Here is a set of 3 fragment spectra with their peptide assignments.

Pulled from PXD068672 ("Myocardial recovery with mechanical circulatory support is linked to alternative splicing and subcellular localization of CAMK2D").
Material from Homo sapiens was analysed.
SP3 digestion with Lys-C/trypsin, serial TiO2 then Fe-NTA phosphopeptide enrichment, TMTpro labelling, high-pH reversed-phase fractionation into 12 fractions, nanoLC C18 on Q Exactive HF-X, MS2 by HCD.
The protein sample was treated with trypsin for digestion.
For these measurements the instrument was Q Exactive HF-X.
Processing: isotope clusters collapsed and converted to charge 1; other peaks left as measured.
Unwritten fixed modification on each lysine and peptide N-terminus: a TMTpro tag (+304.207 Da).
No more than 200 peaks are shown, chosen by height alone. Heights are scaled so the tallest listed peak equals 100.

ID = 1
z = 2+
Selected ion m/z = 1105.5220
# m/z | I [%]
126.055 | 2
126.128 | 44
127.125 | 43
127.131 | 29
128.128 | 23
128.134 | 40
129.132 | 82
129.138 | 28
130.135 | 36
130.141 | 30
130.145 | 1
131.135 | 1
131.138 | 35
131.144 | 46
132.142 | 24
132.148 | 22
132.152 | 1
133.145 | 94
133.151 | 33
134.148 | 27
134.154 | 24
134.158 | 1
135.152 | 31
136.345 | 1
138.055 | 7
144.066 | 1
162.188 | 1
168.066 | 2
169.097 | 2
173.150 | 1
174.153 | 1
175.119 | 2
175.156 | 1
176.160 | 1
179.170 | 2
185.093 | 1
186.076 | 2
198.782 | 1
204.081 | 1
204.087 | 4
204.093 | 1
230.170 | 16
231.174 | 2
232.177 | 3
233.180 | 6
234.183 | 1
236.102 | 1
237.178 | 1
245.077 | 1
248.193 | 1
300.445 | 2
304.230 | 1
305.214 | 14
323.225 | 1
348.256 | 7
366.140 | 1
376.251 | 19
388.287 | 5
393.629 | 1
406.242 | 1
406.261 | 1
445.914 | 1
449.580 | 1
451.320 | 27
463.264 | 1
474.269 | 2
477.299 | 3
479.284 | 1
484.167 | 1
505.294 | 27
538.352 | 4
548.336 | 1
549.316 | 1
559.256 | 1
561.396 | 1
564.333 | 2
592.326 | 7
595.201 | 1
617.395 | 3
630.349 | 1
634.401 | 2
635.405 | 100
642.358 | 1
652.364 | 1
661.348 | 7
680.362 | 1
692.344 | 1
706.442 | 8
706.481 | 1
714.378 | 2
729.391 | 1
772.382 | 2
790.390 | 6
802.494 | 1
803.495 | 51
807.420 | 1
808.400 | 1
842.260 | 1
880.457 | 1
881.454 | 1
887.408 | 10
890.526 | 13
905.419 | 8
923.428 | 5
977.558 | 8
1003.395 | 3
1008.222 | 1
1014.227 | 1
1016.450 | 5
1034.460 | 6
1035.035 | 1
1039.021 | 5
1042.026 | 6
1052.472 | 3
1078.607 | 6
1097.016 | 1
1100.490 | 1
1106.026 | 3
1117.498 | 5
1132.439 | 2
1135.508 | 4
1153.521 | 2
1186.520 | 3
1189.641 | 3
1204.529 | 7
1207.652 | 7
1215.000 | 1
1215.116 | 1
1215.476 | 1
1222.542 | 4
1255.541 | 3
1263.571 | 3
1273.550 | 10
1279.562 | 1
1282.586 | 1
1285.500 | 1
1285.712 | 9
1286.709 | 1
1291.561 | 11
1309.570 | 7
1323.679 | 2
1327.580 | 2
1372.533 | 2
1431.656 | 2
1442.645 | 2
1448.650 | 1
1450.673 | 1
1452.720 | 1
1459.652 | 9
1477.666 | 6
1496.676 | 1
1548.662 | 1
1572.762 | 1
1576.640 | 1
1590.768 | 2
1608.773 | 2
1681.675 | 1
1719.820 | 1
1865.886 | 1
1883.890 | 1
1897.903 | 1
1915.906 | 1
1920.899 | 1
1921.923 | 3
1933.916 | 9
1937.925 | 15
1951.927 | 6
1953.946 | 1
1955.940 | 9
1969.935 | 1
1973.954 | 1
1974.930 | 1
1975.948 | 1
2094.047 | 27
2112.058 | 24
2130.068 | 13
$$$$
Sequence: AESS[Phospho]EDETSSPAPSK
Certainty: very strong, 98%
Intensity explained: 76% | Bonds covered: 12 of 14
Ions assigned:
126.128,reporter ion
127.125,reporter ion
127.131,reporter ion
128.128,reporter ion
128.134,reporter ion
129.132,reporter ion
129.138,reporter ion
130.135,reporter ion
130.141,reporter ion
130.145,reporter ion
131.135,reporter ion
131.138,reporter ion
131.144,reporter ion
132.142,reporter ion
132.148,reporter ion
132.152,reporter ion
133.145,reporter ion
133.151,reporter ion
134.148,reporter ion
134.154,reporter ion
134.158,reporter ion
135.152,reporter ion
169.097,PA internal
185.093,SP internal
245.077,ED internal
305.214,cleaved tag
348.256,a1
376.251,b1
451.320,y1
477.299,a2
505.294,b2
538.352,y2
564.333,a3
592.326,b3
617.395,y3-H2O
635.405,y3
661.348,b4-H3PO4
706.442,y4
790.390,b5-H3PO4
803.495,y5
890.526,y6
905.419,b6-H3PO4
977.558,y7
1003.395,b6
1034.460,b7-H3PO4
1078.607,y8
1097.016,parent-NH3(2+)
1132.439,b7
1135.508,b8-H3PO4
1189.641,y9-H2O
1207.652,y9
1215.476,b8-H2O
1222.542,b9-H3PO4
1309.570,b10-H3PO4
1477.666,b12-H3PO4

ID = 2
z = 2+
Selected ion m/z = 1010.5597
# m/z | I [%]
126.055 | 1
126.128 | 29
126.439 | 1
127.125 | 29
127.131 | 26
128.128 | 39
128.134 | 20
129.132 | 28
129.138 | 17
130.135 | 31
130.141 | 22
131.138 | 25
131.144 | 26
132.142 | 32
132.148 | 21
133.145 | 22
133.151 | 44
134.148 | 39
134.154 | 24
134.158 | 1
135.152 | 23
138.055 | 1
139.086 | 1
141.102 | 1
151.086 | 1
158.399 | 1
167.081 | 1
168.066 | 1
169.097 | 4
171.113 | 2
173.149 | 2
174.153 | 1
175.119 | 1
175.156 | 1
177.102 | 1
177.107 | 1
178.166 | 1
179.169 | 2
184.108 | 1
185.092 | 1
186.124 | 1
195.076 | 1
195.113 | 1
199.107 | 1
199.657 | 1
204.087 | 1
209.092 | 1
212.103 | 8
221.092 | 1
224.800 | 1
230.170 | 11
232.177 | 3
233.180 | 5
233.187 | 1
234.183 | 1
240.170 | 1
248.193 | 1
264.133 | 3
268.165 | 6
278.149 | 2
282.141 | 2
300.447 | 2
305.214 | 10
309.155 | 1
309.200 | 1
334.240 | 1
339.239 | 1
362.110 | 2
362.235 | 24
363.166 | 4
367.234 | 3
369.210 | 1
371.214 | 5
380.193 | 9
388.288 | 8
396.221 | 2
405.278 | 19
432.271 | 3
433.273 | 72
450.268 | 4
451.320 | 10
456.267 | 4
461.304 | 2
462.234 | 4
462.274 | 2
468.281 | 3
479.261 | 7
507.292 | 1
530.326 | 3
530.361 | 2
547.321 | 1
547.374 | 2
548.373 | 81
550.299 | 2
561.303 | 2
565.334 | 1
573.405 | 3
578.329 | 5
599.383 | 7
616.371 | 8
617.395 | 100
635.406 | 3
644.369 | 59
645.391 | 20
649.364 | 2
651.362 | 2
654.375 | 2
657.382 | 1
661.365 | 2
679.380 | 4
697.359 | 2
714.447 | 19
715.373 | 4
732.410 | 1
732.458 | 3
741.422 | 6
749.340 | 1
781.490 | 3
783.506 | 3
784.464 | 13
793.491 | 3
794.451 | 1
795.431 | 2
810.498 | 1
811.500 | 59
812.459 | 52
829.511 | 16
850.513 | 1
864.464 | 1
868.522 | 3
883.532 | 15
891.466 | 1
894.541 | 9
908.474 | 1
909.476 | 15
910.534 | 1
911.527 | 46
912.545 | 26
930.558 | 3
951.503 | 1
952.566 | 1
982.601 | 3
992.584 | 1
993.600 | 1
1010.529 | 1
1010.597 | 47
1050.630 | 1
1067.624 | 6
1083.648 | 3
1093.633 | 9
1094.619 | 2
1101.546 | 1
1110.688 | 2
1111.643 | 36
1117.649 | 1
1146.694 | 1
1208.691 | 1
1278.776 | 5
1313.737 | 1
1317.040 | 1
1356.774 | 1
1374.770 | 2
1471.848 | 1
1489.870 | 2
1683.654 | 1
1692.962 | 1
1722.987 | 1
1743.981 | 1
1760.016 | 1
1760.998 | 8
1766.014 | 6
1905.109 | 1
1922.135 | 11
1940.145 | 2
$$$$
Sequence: GAPNPAVVTPPS[Phospho]PK
Certainty: very strong, 99%
Intensity explained: 82% | Bonds covered: 12 of 13
Ions assigned:
126.128,reporter ion
127.125,reporter ion
127.131,reporter ion
128.128,reporter ion
128.134,reporter ion
129.132,reporter ion
129.138,reporter ion
130.135,reporter ion
130.141,reporter ion
131.138,reporter ion
131.144,reporter ion
132.142,reporter ion
132.148,reporter ion
133.145,reporter ion
133.151,reporter ion
134.148,reporter ion
134.154,reporter ion
134.158,reporter ion
135.152,reporter ion
141.102,AP-CO internal
169.097,AP internal
171.113,AV internal
184.108,PN-CO internal
195.113,PP internal
199.107,TP internal
212.103,PN internal
268.165,PAV internal
305.214,cleaved tag
309.155,PNP internal
334.240,a1
362.110,PPS[Phospho] internal
362.235,b1
367.234,PAVV internal
380.193,APNP internal
405.278,a2
433.273,b2
451.320,y1
468.281,PAVVT internal
479.261,PNPAV internal
530.326,b3
530.361,y2-H2O
548.373,y2
565.334,PAVVTP internal
578.329,PNPAVV internal
616.371,a4
617.395,y3-H3PO4
644.369,b4
697.359,y3-H2O
714.447,y4-H3PO4
715.373,y3
741.422,b5
784.464,a6
794.451,b6-H2O
795.431,b6-NH3
811.500,y5-H3PO4
812.459,b6
883.532,a7
891.466,y5-H2O
909.476,y5
911.527,b7
912.545,y6-H3PO4
992.584,b8-H2O
1083.648,a9
1093.633,b9-H2O
1094.619,b9-NH3
1110.688,y8-H3PO4
1111.643,b9
1208.691,b10
1278.776,y10-H3PO4
1374.770,b12-H3PO4
1489.870,y12-H3PO4

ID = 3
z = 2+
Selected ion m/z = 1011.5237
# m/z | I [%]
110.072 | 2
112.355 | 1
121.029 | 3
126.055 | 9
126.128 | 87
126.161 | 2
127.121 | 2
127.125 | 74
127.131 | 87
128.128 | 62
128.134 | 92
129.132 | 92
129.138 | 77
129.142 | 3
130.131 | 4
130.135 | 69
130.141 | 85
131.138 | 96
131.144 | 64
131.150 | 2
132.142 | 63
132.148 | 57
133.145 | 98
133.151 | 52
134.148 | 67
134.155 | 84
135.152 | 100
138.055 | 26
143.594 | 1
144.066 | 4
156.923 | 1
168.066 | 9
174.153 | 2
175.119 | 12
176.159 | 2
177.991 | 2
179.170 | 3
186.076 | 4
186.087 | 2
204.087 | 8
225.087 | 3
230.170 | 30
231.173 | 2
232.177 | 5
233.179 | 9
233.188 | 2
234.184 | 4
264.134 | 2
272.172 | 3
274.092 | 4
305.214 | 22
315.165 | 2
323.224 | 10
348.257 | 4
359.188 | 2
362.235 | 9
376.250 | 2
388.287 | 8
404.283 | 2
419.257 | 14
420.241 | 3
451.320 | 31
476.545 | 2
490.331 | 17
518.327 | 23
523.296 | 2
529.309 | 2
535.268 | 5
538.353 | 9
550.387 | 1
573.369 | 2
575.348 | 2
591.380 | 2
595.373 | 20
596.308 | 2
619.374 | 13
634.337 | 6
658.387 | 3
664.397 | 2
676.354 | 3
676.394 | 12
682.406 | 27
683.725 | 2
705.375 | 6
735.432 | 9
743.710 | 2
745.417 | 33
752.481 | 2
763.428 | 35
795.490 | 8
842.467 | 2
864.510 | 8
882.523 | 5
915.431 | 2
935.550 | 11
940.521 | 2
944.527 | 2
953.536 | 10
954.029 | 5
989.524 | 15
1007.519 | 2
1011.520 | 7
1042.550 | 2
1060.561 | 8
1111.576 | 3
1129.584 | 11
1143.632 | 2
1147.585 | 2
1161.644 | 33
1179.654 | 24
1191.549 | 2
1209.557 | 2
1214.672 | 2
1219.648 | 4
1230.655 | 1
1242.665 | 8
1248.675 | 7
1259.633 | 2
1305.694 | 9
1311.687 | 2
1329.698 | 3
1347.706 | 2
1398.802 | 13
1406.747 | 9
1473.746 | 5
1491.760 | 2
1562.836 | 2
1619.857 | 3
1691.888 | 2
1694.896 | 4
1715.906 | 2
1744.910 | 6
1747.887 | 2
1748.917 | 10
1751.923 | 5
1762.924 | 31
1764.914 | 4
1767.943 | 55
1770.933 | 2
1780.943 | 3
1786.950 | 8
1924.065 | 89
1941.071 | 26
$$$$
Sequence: GGVTGSPEAS[Phospho]ISGSK
Certainty: very strong, 99%
Intensity explained: 77% | Bonds covered: 13 of 14
Ions assigned:
126.128,reporter ion
127.121,reporter ion
127.125,reporter ion
127.131,reporter ion
128.128,reporter ion
128.134,reporter ion
129.132,reporter ion
129.138,reporter ion
129.142,reporter ion
130.131,reporter ion
130.135,reporter ion
130.141,reporter ion
131.138,reporter ion
131.144,reporter ion
131.150,reporter ion
132.142,reporter ion
132.148,reporter ion
133.145,reporter ion
133.151,reporter ion
134.148,reporter ion
134.155,reporter ion
135.152,reporter ion
305.214,cleaved tag
315.165,GVTG internal
362.235,b1
419.257,b2
451.320,y1
490.331,a3
518.327,b3
538.353,y2
591.380,a4
595.373,y3
619.374,b4
658.387,b5-H2O
664.397,y4-H2O
676.394,b5
682.406,y4
735.432,a6
745.417,b6-H2O
763.428,b6
795.490,y5
842.467,b7-H2O
864.510,y6-H3PO4
935.550,y7-H3PO4
989.524,b8
1011.520,parent(2+)
1042.550,b9-H2O
1060.561,b9
1129.584,b10-H3PO4
1161.644,y9-H3PO4
1209.557,b10-H2O
1242.665,b11-H3PO4
1248.675,y10-H3PO4
1259.633,y9
1305.694,y11-H3PO4
1329.698,b12-H3PO4
1406.747,y12-H3PO4
1473.746,b14-H3PO4
1562.836,y14-H3PO4